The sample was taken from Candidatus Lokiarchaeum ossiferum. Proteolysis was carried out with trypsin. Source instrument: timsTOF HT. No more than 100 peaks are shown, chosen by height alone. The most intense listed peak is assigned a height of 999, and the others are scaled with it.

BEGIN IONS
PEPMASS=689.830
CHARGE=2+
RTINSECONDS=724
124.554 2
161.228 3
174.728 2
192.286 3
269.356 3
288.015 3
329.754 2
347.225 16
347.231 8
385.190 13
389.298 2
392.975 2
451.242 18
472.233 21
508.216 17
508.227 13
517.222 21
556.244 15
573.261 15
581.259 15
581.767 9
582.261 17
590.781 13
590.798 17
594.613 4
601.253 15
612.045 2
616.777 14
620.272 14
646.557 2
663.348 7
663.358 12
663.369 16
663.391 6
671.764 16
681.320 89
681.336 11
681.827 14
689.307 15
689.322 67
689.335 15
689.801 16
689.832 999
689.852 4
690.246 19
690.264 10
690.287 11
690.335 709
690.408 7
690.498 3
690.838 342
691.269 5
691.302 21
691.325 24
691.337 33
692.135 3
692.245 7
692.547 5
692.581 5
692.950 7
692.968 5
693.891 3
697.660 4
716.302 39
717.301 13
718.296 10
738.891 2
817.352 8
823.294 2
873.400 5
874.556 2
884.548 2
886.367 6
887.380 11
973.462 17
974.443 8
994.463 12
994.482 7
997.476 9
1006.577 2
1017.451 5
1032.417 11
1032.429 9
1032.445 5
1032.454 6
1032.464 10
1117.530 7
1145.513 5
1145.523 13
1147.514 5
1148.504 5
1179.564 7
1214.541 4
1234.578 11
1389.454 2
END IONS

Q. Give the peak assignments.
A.
- 347.231: y3+
- 663.369: y6+
- 994.463: y9+
- 385.190: b3+
- 472.233: b4+
- 716.302: b6+
- 817.352: b7+
- 1032.429: b9+
- 1145.513: b10+
- 573.261: b10++
- 616.777: b11++
- 886.367: b8-H2O+
- 508.216: b9-NH3++
- 1214.541: b11-H2O+
- 681.320: parent-NH3++
- 689.832: parent++
- 681.827: parent-NH3++ iso1
- 717.301: b6+ iso1

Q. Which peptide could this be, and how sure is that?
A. RNNSEDTSQISK - near certain, 99%